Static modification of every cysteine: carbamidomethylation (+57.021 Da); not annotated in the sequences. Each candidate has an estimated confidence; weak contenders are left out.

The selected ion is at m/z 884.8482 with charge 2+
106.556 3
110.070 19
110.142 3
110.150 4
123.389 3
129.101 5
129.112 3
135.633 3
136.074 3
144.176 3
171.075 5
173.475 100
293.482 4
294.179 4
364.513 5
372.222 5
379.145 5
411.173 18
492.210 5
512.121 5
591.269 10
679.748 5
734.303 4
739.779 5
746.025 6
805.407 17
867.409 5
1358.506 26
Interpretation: SWHPEEFTCCQCK
ID confidence: low
Peaks accounted for: 110.070 = imm(H); 129.101 = y1-H2O; 411.173 = b3; 739.779 = y11-NH3^2; 1358.506 = y10

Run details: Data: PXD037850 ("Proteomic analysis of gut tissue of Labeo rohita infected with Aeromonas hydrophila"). Organism of origin: Labeo rohita. Proteins were subjected to digestion with trypsin. Instrument: Orbitrap Fusion; fragmentation: HCD.